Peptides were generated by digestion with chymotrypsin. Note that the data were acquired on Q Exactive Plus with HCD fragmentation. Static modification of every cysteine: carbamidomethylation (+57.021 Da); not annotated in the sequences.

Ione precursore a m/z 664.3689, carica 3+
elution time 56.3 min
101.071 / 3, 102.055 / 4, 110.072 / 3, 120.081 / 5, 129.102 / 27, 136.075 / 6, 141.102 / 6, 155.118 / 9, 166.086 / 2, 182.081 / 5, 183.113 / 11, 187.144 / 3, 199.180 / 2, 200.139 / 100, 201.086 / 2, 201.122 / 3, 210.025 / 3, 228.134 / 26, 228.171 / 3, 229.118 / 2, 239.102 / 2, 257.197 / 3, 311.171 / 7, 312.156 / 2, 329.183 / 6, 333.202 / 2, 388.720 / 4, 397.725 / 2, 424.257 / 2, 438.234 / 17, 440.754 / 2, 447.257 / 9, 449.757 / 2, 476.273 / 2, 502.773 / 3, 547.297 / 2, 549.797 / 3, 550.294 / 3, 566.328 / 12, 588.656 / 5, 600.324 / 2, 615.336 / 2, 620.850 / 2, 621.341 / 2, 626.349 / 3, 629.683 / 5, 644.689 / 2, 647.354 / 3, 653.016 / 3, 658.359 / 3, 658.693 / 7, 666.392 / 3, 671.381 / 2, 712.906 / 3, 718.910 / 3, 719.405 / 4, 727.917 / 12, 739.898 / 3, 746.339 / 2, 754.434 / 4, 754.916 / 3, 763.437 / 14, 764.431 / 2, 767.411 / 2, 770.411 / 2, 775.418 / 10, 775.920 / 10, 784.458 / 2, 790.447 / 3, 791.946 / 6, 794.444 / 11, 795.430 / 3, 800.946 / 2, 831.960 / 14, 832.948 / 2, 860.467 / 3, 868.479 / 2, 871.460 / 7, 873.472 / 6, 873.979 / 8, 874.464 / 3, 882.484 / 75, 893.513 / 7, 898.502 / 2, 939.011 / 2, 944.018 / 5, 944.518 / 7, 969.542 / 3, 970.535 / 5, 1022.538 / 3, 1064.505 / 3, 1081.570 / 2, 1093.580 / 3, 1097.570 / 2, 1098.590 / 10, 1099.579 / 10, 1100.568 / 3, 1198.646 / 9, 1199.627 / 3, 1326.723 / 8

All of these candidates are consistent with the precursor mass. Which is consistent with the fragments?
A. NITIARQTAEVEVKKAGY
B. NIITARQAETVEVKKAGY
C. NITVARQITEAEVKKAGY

Answer: A
Matched ions (b and y): 22 for A, 17 for B and 13 for C.

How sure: very strong, 99%
Matched peaks:
  182.081 y1 +Y
  239.102 y2 +G
  438.234 y4 +KA
  566.328 y5 +K
  333.202 y6++ +V
  794.444 y7 +E
  397.725 y7++
  893.513 y8 +V
  447.257 y8++
  1093.580 y10 +AE
  547.297 y10++
  739.898 y13++ +RQT
  775.418 y14++ +A
  831.960 y15++ +I
  882.484 y16++ +T
  588.656 y16+++
  626.349 y17+++ +I
  228.134 b2 +NI
  329.183 b3 +T
  898.502 b8
  449.757 b8++
  969.542 b9 +A
  1098.590 b10 +E
  549.797 b10++
  388.720 y7-H2O++
  502.773 y9-H2O++
  873.472 y16-H2O++
  873.979 y16-NH3++
  311.171 b3-H2O
  312.156 b3-NH3
  424.257 b4-H2O
  440.754 b8-H2O++
  476.273 b9-H2O++
  1081.570 b10-NH3
  868.479 b16-NH3++
  200.139 a2
  658.359 precursor-H2O+++
  658.693 precursor-NH3+++
  201.086 int(AE)
  201.122 int(EV-CO)
  228.171 int(VK)
  229.118 int(EV)
  257.197 int(KK)
  101.071 Imm-Q
  102.055 Imm-E
  136.075 Imm-Y
  550.294 b10++ iso1
  775.920 y14++ iso1